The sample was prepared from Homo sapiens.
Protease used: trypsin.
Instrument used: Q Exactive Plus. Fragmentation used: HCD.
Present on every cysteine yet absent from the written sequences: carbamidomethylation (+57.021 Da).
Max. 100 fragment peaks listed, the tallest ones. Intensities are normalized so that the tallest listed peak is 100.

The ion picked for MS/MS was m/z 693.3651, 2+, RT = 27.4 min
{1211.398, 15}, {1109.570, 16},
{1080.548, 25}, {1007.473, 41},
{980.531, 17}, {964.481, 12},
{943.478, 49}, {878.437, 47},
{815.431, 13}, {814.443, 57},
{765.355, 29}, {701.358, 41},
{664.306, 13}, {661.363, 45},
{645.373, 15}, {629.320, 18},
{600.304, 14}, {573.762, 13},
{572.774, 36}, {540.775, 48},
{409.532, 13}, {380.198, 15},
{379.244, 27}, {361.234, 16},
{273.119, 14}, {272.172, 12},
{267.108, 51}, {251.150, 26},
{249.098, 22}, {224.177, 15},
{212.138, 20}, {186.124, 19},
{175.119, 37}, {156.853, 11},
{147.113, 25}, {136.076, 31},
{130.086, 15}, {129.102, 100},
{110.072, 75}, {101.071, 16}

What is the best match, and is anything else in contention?
- KLHELTVM[Oxidation]QDR, probability 99%

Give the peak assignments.
110.072 → imm H
814.443 → y7-CH4SO
943.478 → y8-CH4SO
540.775 → y9-CH4SO++
878.437 → y7
661.363 → prec-CH4SO++
701.358 → y6-CH4SO
1007.473 → y8
175.119 → y1
572.774 → y9++
765.355 → y6
379.244 → b3
1080.548 → y9-CH4SO
629.320 → y10++
101.071 → imm Q
361.234 → b3-H2O
224.177 → b2-H2O
600.304 → y5-CH4SO
273.119 → y2-NH3
664.306 → y5

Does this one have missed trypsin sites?
1 missed, following K1.

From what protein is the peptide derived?
Kinesin-1 heavy chain (KIF5B, P33176), residues 764 to 774.